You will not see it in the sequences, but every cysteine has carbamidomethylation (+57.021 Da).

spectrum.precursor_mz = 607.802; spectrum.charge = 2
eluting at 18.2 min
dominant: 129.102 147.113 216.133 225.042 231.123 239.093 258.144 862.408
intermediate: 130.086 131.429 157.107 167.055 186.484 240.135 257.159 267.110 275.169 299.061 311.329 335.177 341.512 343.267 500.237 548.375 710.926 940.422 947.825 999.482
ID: SKHEEETVQK (0.90)
Mods: none
Calculated monoisotopic mass: 1213.5939 Da
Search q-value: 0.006
Source protein: Rab3 GTPase-activating protein non-catalytic subunit (Rab3gap2, Q5U1Z0)
Position in protein: 352-361
Species: Rattus norvegicus
Observed mass: 1213.589 Da
Labelled peaks: 129.102 (y1-H2O) | 258.144 (y2-NH3) | 147.113 (y1) | 216.133 (b2) | 862.408 (y7) | 275.169 (y2) | 500.237 (y8 2+) | 257.159 (y2-H2O) | 130.086 (y1-NH3) | 335.177 (b3-H2O) | 940.422 (b8)

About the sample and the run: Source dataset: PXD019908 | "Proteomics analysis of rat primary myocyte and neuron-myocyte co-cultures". Source organism: Rattus norvegicus. For digestion, trypsin was used. The mass spectrometer was Q Exactive.